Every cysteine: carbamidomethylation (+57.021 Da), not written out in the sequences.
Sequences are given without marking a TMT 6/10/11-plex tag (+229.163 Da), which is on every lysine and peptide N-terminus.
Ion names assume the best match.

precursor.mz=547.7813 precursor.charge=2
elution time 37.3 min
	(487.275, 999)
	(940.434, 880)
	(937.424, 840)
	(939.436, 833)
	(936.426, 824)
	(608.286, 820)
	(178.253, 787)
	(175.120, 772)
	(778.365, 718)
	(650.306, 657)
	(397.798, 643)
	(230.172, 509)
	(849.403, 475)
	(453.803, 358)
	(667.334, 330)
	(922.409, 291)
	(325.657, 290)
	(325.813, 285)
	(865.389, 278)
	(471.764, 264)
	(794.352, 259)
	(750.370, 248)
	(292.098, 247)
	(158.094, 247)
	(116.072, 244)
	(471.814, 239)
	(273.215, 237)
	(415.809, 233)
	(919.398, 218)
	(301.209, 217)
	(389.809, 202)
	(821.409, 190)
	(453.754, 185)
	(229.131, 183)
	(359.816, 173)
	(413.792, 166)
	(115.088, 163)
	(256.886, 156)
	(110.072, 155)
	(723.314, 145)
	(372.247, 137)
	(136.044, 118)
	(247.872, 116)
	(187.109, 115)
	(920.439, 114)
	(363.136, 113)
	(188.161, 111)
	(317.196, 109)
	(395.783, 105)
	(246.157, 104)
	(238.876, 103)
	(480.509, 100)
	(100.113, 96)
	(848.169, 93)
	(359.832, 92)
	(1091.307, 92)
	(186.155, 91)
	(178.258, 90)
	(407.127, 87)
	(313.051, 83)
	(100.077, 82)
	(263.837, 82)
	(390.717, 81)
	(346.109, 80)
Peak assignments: 175.120 y1, 246.157 y2, 317.196 y3, 608.286 y5, 723.314 y6, 794.352 y7, 301.209 b1, 372.247 b2, 487.275 b3, 650.306 b4, 778.365 b5, 849.403 b6, 920.439 b7, 158.094 y1-NH3, 229.131 y2-NH3, 273.215 a1, 750.370 a5, 821.409 a6, 363.136 M(diox)QA internal, 407.127 DM(diox)Q internal, 230.172 whole tag
Ranked matches: {"AADM(diox)QAAR": "very likely"}
Modified residues: dioxidation on M4
Formula: C40[13C]4H76N13[15N]O16S
Explained intensity: 40%
Bond coverage: 7 of 7
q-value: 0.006
Precursor neutral mass: 1093.548 Da
Order not fixed by the main ion series: none

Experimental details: Source species: Desulfitobacterium hafniense DCB-2. Recorded for this sample: strain: DCB-2; material: cells; extract: OFF-Gel peptide fraction; fraction: 07. The peptides come from proteins digested with trypsin. Mass spectrometer: Orbitrap Fusion Lumos. Fragmentation method: HCD.